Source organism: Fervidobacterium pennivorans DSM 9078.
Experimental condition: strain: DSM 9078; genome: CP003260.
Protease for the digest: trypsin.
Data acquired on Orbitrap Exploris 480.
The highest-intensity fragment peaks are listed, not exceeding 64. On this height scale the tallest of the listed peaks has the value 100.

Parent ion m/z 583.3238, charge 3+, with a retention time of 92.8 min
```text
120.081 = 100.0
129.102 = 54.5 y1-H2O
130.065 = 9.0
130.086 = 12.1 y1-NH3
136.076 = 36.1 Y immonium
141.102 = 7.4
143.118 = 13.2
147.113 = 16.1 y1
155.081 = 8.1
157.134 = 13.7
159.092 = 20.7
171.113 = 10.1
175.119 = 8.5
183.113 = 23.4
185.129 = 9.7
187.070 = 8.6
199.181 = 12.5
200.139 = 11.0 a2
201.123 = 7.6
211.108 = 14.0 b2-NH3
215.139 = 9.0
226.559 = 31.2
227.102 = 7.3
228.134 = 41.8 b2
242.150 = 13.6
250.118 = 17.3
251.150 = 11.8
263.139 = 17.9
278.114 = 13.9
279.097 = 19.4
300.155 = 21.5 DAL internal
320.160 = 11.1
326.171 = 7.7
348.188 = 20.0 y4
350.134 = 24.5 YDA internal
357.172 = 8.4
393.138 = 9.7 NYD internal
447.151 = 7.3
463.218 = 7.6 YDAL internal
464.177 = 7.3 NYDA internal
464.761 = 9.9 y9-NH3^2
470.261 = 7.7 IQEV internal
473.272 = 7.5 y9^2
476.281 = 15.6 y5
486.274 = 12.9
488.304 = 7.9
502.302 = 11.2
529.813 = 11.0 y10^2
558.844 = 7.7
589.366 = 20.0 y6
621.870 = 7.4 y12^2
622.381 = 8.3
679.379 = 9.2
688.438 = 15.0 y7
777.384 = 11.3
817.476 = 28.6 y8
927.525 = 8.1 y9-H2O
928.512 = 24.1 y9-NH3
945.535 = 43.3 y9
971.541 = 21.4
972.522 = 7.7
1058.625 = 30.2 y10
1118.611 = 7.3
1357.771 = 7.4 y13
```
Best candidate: INYDALIQEVLKGSGK
Confidence in the match: confident
Molecular formula: C78H130N20O25 | Theoretical neutral mass: 1746.9516 Da | Error: -1.2 ppm | Intensity explained: 49% | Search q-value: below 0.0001 | Measured neutral mass: 1746.950 Da | Specificity: one end was not made by the enzyme | Order not shown by the fragments: I1-N2, A5-L6, G13-G15